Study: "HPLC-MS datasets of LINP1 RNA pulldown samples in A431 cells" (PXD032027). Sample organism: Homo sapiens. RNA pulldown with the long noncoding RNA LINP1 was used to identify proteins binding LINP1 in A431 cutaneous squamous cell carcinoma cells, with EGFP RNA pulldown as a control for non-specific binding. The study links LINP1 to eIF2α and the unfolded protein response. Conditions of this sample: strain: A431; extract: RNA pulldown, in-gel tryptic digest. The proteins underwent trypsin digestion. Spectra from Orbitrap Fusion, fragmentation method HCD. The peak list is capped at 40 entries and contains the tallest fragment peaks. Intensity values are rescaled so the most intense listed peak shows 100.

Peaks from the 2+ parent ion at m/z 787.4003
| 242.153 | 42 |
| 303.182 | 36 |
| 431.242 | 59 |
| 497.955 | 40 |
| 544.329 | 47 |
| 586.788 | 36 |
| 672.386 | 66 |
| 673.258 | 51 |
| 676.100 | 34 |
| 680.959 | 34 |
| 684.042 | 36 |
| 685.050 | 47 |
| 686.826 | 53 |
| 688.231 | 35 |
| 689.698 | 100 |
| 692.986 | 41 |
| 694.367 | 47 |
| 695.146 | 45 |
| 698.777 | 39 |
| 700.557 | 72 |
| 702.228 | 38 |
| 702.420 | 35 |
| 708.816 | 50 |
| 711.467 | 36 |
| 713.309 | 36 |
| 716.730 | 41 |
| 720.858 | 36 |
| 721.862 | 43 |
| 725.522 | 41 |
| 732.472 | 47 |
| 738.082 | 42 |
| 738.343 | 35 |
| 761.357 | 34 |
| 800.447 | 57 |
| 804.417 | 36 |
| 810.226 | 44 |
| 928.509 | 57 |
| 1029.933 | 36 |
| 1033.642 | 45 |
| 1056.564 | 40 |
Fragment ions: y2 +QR = 303.182; y3 +Q = 431.242; y4 +L = 544.329; y5 +Q = 672.386; y6 +Q = 800.447; y7 +Q = 928.509; y8 +Q = 1056.564; b2 +LQ = 242.153; y11-18^2+ = 721.862
Candidate: LQM(+15.99)EQQQQLQQR, probability 99%
PTMs: oxidation on M3; Molecular formula: C63H108N22O23S; Bonds covered: 8 of 11; Protein match: Mitochondrial import receptor subunit TOM22 homolog (TOMM22, Q9NS69); Residues: 106-117; Protein's organism: Homo sapiens; Measured neutral mass: 1572.786 Da; Order not fixed by the main ion series: L1-Q2, M3-E4, Q11-R12